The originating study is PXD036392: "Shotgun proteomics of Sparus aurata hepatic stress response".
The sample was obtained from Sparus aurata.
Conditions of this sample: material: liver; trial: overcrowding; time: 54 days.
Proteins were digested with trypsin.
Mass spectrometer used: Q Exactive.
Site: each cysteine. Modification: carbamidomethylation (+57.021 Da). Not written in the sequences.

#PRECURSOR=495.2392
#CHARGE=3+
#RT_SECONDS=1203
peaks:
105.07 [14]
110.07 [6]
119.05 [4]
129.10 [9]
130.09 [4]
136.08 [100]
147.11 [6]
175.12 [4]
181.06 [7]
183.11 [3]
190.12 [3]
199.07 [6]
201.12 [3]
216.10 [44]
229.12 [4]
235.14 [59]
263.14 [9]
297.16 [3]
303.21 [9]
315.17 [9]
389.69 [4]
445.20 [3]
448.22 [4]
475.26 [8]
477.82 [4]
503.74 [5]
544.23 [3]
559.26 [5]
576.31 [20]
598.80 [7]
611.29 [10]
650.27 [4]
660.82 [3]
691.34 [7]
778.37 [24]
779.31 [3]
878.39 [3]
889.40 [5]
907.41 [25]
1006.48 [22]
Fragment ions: 129.10: y1-H2O | 130.09: y1-NH3 | 136.08: Imm-Y | 147.11: y1 | 201.12: VE-CO internal | 216.10: SQ internal | 229.12: VE internal | 235.14: a2 | 263.14: b2 | 297.16: VSQ-H2O internal | 303.21: y2 | 315.17: VSQ internal | 389.69: y7(2+) | 445.20: y8-H2O(2+) | 475.26: y4 | 503.74: y9(2+) | 559.26: y10-NH3(2+) | 576.31: y5 | 611.29: y11(2+) | 660.82: y12(2+) | 691.34: y6 | 778.37: y7 | 889.40: y8-H2O | 907.41: y8 | 1006.48: y9
Best candidate: YVSQVESDTGDRK 99%
Calculated monoisotopic mass: 1482.6951 Da
Matched intensity: 84%
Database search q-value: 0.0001
Observed mass: 1482.696 Da
Residues whose order the peaks leave open: S3-Q4, G10-D11